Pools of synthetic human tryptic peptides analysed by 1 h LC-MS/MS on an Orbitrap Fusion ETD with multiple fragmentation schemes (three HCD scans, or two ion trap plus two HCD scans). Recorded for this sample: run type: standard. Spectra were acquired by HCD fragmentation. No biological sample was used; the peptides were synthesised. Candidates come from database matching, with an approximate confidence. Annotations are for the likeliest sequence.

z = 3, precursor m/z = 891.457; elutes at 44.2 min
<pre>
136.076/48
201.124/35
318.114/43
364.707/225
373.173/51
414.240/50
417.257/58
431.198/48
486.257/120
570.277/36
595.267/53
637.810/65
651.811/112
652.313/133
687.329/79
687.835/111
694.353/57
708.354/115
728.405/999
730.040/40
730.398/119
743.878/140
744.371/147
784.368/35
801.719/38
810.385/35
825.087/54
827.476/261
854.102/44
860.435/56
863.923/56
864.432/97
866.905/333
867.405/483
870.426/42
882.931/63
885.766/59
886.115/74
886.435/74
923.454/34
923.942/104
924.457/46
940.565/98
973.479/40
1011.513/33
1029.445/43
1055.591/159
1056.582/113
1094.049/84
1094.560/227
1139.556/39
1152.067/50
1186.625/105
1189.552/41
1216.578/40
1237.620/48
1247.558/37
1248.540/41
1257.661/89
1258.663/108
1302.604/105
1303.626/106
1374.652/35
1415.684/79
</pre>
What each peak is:
417.257	y3+ +NKR
728.405	y6+ +PVD
364.707	y6++
827.476	y7+ +V
414.240	y7++
940.565	y8+ +I
1055.591	y9+ +D
1186.625	y10+ +M
1257.661	y11+ +A
1094.049	y18++
201.124	b2+ +IS
486.257	b5+ +GLD
1139.556	b10+
570.277	b10++
1302.604	b11+ +Y
651.811	b11++
1415.684	b12+ +I
708.354	b12++
743.878	b13++ +A
866.905	b15++ +MD
923.454	b16++ +I
318.114	internal-AMD
373.173	internal-SGLD
431.198	internal-IAMD
136.076	imm. Y
652.313	b11++ 13C
867.405	b15++ 13C
1258.663	y11+ 13C
Sequence: ISGLDPHQQYYIAMDIVPVDNKR 99%
Calculated mass: 2671.3428 Da
Share of listed intensity explained: 64%
Observed mass: 2671.349 Da